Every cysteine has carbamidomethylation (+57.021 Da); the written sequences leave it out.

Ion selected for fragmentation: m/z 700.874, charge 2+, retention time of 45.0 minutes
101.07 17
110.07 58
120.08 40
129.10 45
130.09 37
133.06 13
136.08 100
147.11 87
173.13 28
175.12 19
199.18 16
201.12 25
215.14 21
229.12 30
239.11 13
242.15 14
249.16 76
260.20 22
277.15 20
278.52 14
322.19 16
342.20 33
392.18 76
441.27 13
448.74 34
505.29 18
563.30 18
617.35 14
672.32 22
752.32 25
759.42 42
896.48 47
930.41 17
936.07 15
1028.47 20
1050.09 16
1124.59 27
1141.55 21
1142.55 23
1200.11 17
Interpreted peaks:
- 110.07: H immonium
- 129.10: y1-H2O
- 130.09: y1-NH3
- 136.08: Y immonium
- 147.11: y1
- 201.12: internal ID-CO
- 229.12: internal ID
- 249.16: a2
- 260.20: y2
- 277.15: b2
- 322.19: internal IHA
- 342.20: internal IDI
- 392.18: b3
- 448.74: y8²⁺
- 505.29: y9²⁺
- 617.35: y5
- 759.42: y7
- 896.48: y8
- 1028.47: b9
- 1124.59: y10
- 1141.55: b10
- 1142.55: b10 iso1
Ranked matches:
1. YIDIHAAEDLIK, 99%
Chemical formula: C64H101N15O20
Monoisotopic mass: 1399.7347 Da
Matched intensity: 72%
Bonds covered: 8 of 11
Termini: one end was not made by the enzyme
Residues whose order the peaks leave open: Y1-I2, E8-D9

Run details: The digestion used trypsin. Fragmentation was carried out by HCD, with Q Exactive HF as the instrument.